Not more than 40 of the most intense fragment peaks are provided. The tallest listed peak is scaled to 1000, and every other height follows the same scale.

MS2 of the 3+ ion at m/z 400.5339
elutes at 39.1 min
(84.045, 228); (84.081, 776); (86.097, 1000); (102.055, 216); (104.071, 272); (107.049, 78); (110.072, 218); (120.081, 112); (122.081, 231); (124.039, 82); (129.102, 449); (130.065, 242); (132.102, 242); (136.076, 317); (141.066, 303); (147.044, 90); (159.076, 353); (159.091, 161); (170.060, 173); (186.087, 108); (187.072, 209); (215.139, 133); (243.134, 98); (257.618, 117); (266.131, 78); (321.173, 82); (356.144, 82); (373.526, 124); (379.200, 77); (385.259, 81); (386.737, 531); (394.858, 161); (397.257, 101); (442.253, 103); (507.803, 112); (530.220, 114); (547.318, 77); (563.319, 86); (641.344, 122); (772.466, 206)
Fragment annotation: [(86.097, "immonium L/I"), (84.081, "immonium K-NH3"), (132.102, "y1"), (84.045, "immonium E-H2O"), (110.072, "immonium H"), (102.055, "immonium E"), (394.858, "precursor-NH3³⁺"), (159.091, "immonium W"), (641.344, "y5"), (397.257, "y3"), (321.173, "y5²⁺"), (356.144, "b3-NH3"), (379.200, "precursor-CH4SO³⁺")]
Top candidate: KEDWPM[Oxidation]HKL 0.90
Elemental formula: C54H82N14O15S | Explained intensity: 42% | Backbone bonds with an ion: 3 of 8 | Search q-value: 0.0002 | From protein: N-lysine methyltransferase SMYD2 (SMYD2, Q9NRG4) | Observed mass: 1198.580 Da

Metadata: The biological source of the sample is Homo sapiens. Sample conditions: strain: HMy2.C1R transfected with HLA-B*40:02; material: B lymphoblastoid cells; extract: HLA class I-bound peptides (W6/32 immunoaffinity, acid elution). Protease digestion: not performed. Measured on Q Exactive (HCD).